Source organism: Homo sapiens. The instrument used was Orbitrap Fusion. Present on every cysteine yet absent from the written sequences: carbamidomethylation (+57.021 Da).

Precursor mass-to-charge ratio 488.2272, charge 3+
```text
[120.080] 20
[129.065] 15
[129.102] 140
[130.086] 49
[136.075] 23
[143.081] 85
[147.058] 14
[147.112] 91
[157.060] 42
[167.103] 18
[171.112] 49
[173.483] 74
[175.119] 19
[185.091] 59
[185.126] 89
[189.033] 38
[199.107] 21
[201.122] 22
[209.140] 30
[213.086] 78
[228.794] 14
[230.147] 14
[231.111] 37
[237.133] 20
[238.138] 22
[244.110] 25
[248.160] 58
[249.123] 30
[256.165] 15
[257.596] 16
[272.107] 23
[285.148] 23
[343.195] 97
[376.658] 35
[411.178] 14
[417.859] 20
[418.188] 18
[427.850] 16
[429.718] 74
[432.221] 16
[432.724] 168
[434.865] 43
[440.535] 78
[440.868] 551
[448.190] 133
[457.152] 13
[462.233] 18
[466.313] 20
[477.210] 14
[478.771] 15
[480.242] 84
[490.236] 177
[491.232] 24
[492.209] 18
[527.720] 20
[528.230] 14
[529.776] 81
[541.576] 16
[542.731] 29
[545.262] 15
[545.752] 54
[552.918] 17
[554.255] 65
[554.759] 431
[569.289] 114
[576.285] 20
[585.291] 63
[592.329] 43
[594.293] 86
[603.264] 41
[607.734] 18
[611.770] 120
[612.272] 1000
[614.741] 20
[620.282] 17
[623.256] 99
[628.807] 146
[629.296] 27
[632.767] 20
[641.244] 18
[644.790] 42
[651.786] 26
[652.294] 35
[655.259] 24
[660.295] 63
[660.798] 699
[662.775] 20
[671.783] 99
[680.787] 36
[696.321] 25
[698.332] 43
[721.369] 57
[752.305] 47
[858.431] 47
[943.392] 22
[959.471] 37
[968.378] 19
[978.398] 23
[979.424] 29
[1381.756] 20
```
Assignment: AAPDEDR(+10.01)EPESAR(+10.01)
Est. probability: 0.99
Alternatives: -
Modified residues: a heavy SILAC label on R7 and a heavy SILAC label on R13
Chemical formula: C45[13C]12H91N11[15N]8O25
Monoisotopic mass: 1461.6599 Da
Precursor error: -0.1 ppm
Bond coverage: 11 of 12
Precursor neutral mass: 1461.660 Da
Fragment matches: 143.081 (b2), 185.091 (int. PD-CO), 185.126 (y1), 213.086 (int. PD), 256.165 (y2), 285.148 (y5²⁺), 343.195 (y3), 411.178 (int. EDR(+10.01)), 432.724 (y7²⁺), 440.868 (y11³⁺), 457.152 (int. PDED), 490.236 (y8²⁺), 545.752 (y9-H2O²⁺), 554.759 (y9²⁺), 569.289 (y5), 603.264 (y10-H2O²⁺), 612.272 (y10²⁺), 623.256 (int. PDEDR(+10.01)), 651.786 (y11-H2O²⁺), 652.294 (y11-H2O²⁺ 13C), 660.798 (y11²⁺), 696.321 (y12²⁺), 698.332 (y6), 752.305 (int. PDEDR(+10.01)E)